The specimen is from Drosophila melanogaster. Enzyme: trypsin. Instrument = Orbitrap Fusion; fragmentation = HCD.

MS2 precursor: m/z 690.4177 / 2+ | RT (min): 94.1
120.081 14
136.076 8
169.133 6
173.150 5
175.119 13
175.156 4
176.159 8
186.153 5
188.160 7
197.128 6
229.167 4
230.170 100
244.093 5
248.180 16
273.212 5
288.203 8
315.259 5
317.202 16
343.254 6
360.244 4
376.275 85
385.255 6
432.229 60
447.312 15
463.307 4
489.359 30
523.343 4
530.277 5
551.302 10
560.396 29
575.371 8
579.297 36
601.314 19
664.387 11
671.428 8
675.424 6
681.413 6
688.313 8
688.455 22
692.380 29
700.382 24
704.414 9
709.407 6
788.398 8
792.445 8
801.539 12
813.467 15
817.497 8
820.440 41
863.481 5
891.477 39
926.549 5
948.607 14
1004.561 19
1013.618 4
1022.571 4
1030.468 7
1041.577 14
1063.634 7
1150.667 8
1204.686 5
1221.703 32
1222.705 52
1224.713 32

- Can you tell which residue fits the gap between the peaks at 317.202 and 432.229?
  It works out to 115.027, which fits aspartate (D) (residue mass 115.027).

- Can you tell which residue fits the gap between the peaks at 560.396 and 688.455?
  Between the peaks lies a gap of 128.059, matching glutamine (Q), for which the residue mass is 128.059.

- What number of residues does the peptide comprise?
  Residues: 8.

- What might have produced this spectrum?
  [+229.1629]-SDFLQALK[+229.1629]
Confidence in the match: 99%
Other contenders: -

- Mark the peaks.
  376.275: y1
489.359: y2
560.396: y3
688.455: y4
801.539: y5
948.607: y6
1063.634: y7
317.202: b1
432.229: b2
579.297: b3
692.380: b4
820.440: b5
891.477: b6
1004.561: b7
671.428: y4-NH3
551.302: a3
664.387: a4
792.445: a5
863.481: a6
681.413: precursor-H2O++
120.081: immonium F
230.170: cleaved tag

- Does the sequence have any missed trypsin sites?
  None present.

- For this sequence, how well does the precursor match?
  The error is -1.3 ppm, given a calculated m/z of 690.4186.